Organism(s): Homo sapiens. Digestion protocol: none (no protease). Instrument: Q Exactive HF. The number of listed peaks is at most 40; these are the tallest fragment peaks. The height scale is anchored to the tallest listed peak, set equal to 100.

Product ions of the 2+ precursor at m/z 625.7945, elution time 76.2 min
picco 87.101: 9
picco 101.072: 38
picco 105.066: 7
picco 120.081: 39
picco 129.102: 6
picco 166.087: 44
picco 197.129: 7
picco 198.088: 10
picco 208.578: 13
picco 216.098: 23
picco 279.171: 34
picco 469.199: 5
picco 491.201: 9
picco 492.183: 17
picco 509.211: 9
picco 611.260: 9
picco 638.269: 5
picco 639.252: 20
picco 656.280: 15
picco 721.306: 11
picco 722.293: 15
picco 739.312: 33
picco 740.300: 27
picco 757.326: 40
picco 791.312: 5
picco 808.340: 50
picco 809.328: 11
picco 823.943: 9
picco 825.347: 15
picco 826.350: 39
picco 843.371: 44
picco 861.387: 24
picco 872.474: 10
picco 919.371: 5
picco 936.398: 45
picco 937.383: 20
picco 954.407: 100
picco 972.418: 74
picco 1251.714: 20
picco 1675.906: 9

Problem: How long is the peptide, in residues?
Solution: 10 residues long.

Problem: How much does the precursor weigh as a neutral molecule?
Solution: Result 1249.574 Da; calc: (m/z − 1.00728) × 2.

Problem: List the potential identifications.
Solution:
* QQHDFTSQIF [0.99]

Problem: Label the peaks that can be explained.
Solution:
a1: 101.072
Imm-F: 120.081
y1: 166.087
int. SQ-H2O: 198.088
int. SQ: 216.098
y2: 279.171
b4-H2O: 491.201
b4-NH3: 492.183
b4: 509.211
b5-H2O: 638.269
b5-NH3: 639.252
b5: 656.280
b6-H2O: 739.312
b6-NH3: 740.300
b6: 757.326
b7-H2O: 826.350
b8-H2O: 954.407
b8: 972.418